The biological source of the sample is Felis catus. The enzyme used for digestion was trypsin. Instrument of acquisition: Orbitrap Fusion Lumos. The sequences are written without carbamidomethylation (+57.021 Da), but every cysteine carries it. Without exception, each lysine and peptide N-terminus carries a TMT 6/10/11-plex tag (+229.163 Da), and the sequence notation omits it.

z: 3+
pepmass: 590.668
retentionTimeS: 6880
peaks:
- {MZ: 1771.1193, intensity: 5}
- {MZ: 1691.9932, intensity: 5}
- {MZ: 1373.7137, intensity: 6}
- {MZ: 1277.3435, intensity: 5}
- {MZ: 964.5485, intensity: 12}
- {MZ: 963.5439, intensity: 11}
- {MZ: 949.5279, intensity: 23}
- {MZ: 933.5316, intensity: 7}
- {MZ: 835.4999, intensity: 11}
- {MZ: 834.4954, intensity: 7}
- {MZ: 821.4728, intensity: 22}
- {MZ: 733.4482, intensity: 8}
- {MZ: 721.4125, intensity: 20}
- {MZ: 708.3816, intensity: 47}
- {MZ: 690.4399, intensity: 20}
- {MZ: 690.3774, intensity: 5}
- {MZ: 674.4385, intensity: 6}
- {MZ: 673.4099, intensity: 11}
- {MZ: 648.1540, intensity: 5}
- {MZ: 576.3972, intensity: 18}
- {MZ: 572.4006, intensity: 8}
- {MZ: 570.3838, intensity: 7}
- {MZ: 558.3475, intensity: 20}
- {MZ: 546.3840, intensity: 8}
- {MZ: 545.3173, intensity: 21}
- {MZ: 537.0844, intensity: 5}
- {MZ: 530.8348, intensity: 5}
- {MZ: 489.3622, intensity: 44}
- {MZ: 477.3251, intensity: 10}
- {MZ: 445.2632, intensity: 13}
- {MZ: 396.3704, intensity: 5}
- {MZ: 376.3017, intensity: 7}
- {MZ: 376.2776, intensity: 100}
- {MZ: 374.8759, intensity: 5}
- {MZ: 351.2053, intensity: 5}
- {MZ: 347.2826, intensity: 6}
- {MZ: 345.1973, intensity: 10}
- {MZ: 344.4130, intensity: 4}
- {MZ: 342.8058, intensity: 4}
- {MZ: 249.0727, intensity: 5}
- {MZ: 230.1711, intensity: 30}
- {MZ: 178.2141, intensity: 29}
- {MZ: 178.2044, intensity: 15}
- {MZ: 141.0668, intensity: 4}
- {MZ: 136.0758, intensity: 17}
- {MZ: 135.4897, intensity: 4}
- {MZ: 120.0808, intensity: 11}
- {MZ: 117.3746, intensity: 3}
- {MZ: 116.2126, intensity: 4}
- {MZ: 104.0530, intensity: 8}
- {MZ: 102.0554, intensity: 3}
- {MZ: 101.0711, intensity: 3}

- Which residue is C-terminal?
  Residue: lysine (K).

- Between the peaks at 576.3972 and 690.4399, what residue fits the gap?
  Taking the difference yields 114.0427, in agreement with asparagine (N), residue mass 114.0429.

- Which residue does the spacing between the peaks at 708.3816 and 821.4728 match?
  The two peaks differ by 113.0912; this matches leucine or isoleucine (L/I), residue mass 113.0841.

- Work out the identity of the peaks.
  376.2776: y(1)+
708.3816: b(4)+
489.3622: y(2)+
230.1711: tag ion
949.5279: b(6)+
821.4728: b(5)+
545.3173: b(3)+
690.4399: y(4)+
576.3972: y(3)+
136.0758: Y immonium
673.4099: y(4)-NH3+
345.1973: b(1)+
104.0530: M immonium
690.3774: b(4)-H2O+
101.0711: Q immonium

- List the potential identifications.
  N[+0.9840]TVYLQMNSLK (0.90)

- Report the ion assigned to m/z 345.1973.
  m/z 345.1973 corresponds to b(1)+, i.e. the first residue (N), charge 1+.